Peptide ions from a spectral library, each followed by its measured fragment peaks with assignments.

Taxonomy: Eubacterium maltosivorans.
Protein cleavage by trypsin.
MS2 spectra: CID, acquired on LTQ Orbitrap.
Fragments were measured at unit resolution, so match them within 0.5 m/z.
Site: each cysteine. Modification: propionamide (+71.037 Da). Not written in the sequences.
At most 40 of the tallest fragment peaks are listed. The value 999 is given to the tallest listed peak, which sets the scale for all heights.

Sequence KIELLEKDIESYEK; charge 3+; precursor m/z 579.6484
	883.36 ... 277 = y7
	848.50 ... 86
	837.16 ... 111
	805.20 ... 999 = y13 2+
	796.22 ... 88
	786.91 ... 108
	768.88 ... 99
	768.07 ... 174
	749.79 ... 167
	748.63 ... 537 = y12 2+
	735.29 ... 113
	727.62 ... 81
	726.34 ... 122 = b6
	724.95 ... 82
	722.79 ... 90
	709.33 ... 88 = b6-NH3
	705.36 ... 104
	700.20 ... 129
	684.26 ... 224
	663.11 ... 99
	638.43 ... 163
	631.80 ... 82
	574.20 ... 187
	571.44 ... 114
	570.84 ... 440 = y9 2+
	569.93 ... 301
	564.77 ... 84
	563.66 ... 104
	562.81 ... 106
	562.11 ... 121
	561.39 ... 119
	557.78 ... 112
	554.60 ... 130
	545.91 ... 72
	535.23 ... 101
	532.88 ... 74 = b9-H2O 2+
	526.45 ... 182
	506.53 ... 127 = y8 2+
	485.59 ... 84
	476.98 ... 78
Match probability: 0.99

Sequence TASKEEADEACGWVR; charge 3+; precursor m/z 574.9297
	1032.39 ... 301 = b10
	875.34 ... 153
	874.46 ... 609
	873.49 ... 423
	776.60 ... 167
	775.94 ... 279
	774.92 ... 406 = b14 2+
	766.29 ... 256
	762.55 ... 261 = y6
	761.47 ... 178
	760.63 ... 248
	733.83 ... 175
	725.58 ... 413 = b13 2+
	717.33 ... 142 = b7
	716.64 ... 235 = b13-H2O 2+
	694.95 ... 166
	691.44 ... 666 = y5
	603.88 ... 528 = y10 2+ or b11 2+
	594.65 ... 227
	566.36 ... 173
	565.68 ... 492
	562.83 ... 203
	558.63 ... 165
	558.02 ... 192
	557.22 ... 999
	555.91 ... 382
	544.87 ... 144
	539.84 ... 299
	517.55 ... 808 = y4 or b5
	516.82 ... 660 = b10 2+
	507.79 ... 170 = b10-H2O 2+
	502.99 ... 159
	498.70 ... 173
	481.16 ... 341 = b9 2+
	472.23 ... 312
	460.24 ... 176 = y3
	445.28 ... 170
	346.30 ... 136 = y5 2+
	275.69 ... 333
	259.16 ... 175 = b5 2+ or y4 2+
Match probability: 0.99